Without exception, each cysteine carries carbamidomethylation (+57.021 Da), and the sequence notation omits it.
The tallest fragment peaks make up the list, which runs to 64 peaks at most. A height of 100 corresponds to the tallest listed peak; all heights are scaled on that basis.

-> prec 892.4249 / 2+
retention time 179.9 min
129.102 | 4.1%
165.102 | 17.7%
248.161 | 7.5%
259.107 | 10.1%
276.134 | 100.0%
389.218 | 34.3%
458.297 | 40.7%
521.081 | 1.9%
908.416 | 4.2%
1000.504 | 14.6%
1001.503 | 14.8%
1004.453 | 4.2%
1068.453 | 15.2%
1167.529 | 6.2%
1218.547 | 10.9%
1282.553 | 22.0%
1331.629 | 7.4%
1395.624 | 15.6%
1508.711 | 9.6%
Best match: FQIIDVCGM[Oxidation]MDPITK (prob. 50%); or FQIIDVCGMM[Oxidation]DPITK (prob. 45%)
The site of the modification is ambiguous.
Observed mass: 1782.835 Da
Annotation, assuming the first: y_1-H2O = 129.102 | y_2 = 248.161 | b_2-NH3 = 259.107 | b_2 = 276.134 | b_3 = 389.218 | y_4 = 458.297 | y_8 = 908.416 | y_9-CH4SO = 1004.453 | y_9 = 1068.453 | y_10 = 1167.529 | y_11-CH4SO = 1218.547 | y_11 = 1282.553 | y_12-CH4SO = 1331.629 | y_12 = 1395.624 | y_13 = 1508.711

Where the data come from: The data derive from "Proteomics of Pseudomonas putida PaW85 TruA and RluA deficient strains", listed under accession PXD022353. The sample comes from Pseudomonas putida KT2440. Conditions of this sample: strain: PaW85 (KT2440 isogenic); material: whole cells; genotype: rluA deletion; medium: M9 glucose + casamino acids; time: mid-log phase. The proteins had been digested by trypsin. Analysis was carried out on LTQ Orbitrap XL.